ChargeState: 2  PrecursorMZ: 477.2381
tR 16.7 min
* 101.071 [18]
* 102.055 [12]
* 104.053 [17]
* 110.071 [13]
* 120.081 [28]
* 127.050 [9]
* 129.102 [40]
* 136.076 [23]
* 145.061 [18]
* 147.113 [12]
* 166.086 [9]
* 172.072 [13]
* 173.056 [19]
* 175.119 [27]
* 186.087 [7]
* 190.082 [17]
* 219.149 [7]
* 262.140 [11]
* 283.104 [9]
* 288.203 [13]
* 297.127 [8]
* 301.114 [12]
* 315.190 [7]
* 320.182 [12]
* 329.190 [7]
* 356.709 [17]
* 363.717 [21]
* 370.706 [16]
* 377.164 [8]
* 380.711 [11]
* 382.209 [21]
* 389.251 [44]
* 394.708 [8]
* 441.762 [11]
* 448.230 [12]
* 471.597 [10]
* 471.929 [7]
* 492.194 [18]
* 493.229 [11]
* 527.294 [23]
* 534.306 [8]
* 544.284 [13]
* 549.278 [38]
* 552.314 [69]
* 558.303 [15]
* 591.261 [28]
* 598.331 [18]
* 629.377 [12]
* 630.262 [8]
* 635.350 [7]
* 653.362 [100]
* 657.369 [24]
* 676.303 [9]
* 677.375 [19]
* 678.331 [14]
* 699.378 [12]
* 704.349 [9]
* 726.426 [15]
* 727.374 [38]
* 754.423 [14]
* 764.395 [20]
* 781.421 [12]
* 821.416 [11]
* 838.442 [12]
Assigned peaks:
mz,ion
175.12,y1+ +R
288.20,y2+ +I
389.25,y3+ +T
552.31,y4+ +Y
653.36,y5+ +T
781.42,y6+ +Q
838.44,y7+ +G
173.06,b2+ +N[Deamidated]G
301.11,b3+ +Q
534.31,y4-H2O+
635.35,y5-H2O+
764.40,y6-NH3+
382.21,y6-H2O++
821.42,y7-NH3+
283.10,b3-H2O+
145.06,a2+
101.07,imm Q
136.08,imm Y
Call: N[Deamidated]GQTYTIR
Chance of being right: 0.99
Not ruled out: none
Molecular formula: C40H64N12O15
Mass error: +0.2 ppm
Share of listed intensity explained: 39%
Bond coverage: 7 of 7
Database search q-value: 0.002
Source protein: Uncharacterized protein (Amuc_1099, B2UR40)
Position in protein: 255-262
Species: Akkermansia muciniphila
Measured neutral mass: 952.462 Da
Order not fixed by the main ion series: none

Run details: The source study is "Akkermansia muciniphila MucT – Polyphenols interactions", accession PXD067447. Material from Akkermansia muciniphila ATCC BAA-835 was analysed. The sample: strain: MucT (ATCC BAA-835); material: cells; medium: basal medium; treatment: vehicle control; time: 21 h. Proteolysis was carried out with trypsin. Fragment spectra were generated by HCD and measured on Orbitrap Exploris 480.